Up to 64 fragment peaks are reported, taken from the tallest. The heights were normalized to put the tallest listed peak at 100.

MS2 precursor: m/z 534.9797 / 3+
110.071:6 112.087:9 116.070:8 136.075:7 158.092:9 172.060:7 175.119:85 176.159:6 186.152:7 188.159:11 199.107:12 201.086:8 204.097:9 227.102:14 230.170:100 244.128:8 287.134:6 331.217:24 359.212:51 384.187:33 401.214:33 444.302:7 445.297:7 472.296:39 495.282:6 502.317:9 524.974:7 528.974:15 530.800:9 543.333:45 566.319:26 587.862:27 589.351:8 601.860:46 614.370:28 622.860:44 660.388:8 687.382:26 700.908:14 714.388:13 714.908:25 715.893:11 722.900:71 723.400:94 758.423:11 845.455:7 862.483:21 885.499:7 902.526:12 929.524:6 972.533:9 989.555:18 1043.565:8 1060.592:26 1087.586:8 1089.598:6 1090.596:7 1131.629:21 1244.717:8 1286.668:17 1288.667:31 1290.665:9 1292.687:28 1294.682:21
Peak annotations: y1 = 175.119, y3 = 401.214, y6 = 902.526, y7 = 989.555, y7++ = 495.282, y8 = 1060.592, y8++ = 530.800, y9 = 1131.629, y9++ = 566.319, y10 = 1244.717, y10++ = 622.860, b1 = 359.212, b2 = 472.296, b3 = 543.333, b4 = 614.370, b6 = 758.423, b7 = 845.455, b8++ = 601.860, b10++ = 714.908, y1-NH3 = 158.092, y2-NH3 = 287.134, y3-NH3 = 384.187, y6-NH3 = 885.499, y7-NH3 = 972.533, y8-NH3 = 1043.565, a1 = 331.217, a2 = 444.302, precursor-H2O+++ = 528.974, PE-CO internal = 199.107, PE internal = 227.102, SK[TMT6plex] internal = 445.297, GSK[TMT6plex] internal = 502.317, SGSK[TMT6plex] internal = 589.351, imm(R-NH3) = 112.087, cleaved tag = 230.170
Best candidate: [TMT6plex]-ELAASGSK[TMT6plex]PER - almost certain, 99%
Modified residues: a TMT 6/10/11-plex tag on the N-terminus and a TMT 6/10/11-plex tag on K8 | Explained intensity: 62% | From protein: RE07395p (CG3641, Q8SZC1) | Protein positions: 298-308 | Neutral mass: 1601.917 Da

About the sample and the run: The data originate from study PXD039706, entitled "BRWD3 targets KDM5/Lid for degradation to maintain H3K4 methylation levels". In terms of species, the sample is from Drosophila melanogaster. Experimental condition: material: embryos; time: 18-24 h after egg laying; extract: anti-HA immunoprecipitation; mixed conditions: BRWD3-HA IP and Oregon-R control IP, 3 replicates each. For digestion, trypsin was used. Acquisition details: instrument Orbitrap Fusion, fragmentation HCD.